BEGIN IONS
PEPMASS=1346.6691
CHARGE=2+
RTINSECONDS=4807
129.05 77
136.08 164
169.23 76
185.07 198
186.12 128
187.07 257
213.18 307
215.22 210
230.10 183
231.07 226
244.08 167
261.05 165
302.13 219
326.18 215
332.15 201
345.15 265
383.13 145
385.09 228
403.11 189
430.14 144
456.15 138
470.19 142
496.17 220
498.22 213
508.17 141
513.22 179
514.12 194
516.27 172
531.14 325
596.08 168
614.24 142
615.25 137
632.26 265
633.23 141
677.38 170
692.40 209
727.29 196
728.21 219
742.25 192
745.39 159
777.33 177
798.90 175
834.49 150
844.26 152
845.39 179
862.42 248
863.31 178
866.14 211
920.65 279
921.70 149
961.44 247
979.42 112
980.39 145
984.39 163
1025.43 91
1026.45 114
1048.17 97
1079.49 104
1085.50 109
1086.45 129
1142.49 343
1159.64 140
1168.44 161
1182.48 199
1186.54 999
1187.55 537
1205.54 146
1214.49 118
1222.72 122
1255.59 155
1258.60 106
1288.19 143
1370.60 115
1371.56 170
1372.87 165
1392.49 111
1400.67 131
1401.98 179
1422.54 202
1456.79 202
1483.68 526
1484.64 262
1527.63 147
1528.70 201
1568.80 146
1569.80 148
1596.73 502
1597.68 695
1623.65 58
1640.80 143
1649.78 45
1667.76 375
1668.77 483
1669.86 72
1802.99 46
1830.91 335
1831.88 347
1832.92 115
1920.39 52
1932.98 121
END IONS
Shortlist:
#1 VLENAEGDRTTPSIIAYTQDGETLV | near certain
Modifications: none; Mass error: -0.1 ppm; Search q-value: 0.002; Precursor neutral mass: 2691.324 Da; Order taken from the database: V1-L2, E3-N4, A5-R9, P12-S13, T18-E22, L24-V25
Identified fragments: 231.07 -> y2; 332.15 -> y3; 862.42 -> y8; 1025.43 -> y9; 213.18 -> b2; 456.15 -> b4; 984.39 -> b9; 1085.50 -> b10; 1186.54 -> b11; 1370.60 -> b13; 1483.68 -> b14; 1596.73 -> b15; 1667.76 -> b16; 1830.91 -> b17; 845.39 -> y8-NH3; 1168.44 -> b11-H2O; 1649.78 -> b16-H2O; 185.07 -> a2; 1802.99 -> a17; 1288.19 -> b24²⁺ or y24-H2O²⁺; 136.08 -> imm Y; 1187.55 -> b11 isotope; 1484.64 -> b14 isotope; 1668.77 -> b16 isotope; 1831.88 -> b17 isotope

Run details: Digestion of the proteins employed trypsin. The mass spectrometer used was Orbitrap Fusion, with HCD as the fragmentation method. The fragment scans are low resolution (about ±0.5 m/z).